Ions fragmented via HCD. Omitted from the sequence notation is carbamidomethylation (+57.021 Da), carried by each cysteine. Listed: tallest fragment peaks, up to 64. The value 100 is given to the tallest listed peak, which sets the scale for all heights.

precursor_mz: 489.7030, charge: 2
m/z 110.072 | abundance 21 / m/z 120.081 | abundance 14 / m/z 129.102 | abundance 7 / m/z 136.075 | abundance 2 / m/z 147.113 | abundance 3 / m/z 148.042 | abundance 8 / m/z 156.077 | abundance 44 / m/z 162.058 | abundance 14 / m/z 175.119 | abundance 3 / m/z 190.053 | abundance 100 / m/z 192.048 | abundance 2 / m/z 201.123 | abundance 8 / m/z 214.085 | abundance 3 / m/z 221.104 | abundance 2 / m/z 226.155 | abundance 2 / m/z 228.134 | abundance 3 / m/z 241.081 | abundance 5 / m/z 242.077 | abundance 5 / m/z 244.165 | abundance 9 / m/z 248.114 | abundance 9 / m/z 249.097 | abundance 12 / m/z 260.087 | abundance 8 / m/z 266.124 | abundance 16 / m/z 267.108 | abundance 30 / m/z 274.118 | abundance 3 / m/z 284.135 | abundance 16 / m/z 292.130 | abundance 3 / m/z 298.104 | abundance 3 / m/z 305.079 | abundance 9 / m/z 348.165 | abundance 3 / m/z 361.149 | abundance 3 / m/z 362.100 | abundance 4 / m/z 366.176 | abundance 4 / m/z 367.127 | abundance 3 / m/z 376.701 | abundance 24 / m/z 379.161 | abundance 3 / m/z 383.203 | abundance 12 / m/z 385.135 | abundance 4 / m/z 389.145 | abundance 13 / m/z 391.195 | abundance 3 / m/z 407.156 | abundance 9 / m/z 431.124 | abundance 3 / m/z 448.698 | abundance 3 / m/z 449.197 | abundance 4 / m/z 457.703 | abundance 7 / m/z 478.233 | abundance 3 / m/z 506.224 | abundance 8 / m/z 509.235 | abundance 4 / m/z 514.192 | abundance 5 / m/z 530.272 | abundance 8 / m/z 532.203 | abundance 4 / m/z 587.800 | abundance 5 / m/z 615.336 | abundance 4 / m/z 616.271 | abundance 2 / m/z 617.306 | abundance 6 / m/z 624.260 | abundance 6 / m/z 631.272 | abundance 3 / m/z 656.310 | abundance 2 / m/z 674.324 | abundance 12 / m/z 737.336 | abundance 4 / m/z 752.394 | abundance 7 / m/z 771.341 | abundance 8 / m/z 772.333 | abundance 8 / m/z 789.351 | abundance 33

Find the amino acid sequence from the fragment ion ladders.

The neutral mass of the precursor (m/z 489.7030, 2+) is 977.391 Da.

Series: y; read from: C-terminus; start: water plus a proton (19.018):
y1 156.077: +137.059 = H
y2 284.135: +128.058 = Q
y3 383.203: +99.068 = V
y4 530.272: +147.069 = F
y5 617.306: +87.034 = S
y6 674.324: +57.018 = G
y7 789.351: +115.027 = D
Remaining mass between the last y ion and MH+: 189.05 = M(+15.99) with the terminal +42.01

b series, read from the N-terminus, starting from a proton (1.007):
b1 190.053: +189.046 = M(+15.99) with the terminal +42.01
b2 305.079: +115.026 = D
b3 362.100: +57.021 = G

Match = (ac)-M(ox)DGSFVQH, mass (calc.) = 977.391 Da.

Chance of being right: 0.99
Peak assignments: immonium H 110.072; immonium F 120.081; y1 156.077; a1 162.058; b1 190.053; internal-VQ 228.134; b2-CH4SO 241.081; internal-DGS-H2O 242.077; internal-DGS 260.087; y2-H2O 266.124; y2-NH3 267.108; internal-GSF-H2O 274.118; y2 284.135; internal-GSF 292.130; b3-CH4SO 298.104; b2 305.079; b3 362.100; y3-NH3 366.176; y3 383.203; b4-CH4SO 385.135; internal-GSFV 391.195; internal-DGSF 407.156; b4-H2O 431.124; precursor-CH4SO++ 457.703; y4 530.272; b5-CH4SO 532.203; y5 617.306; b6-CH4SO 631.272; y6-H2O 656.310; y6 674.324; y7-H2O 771.341; y7 789.351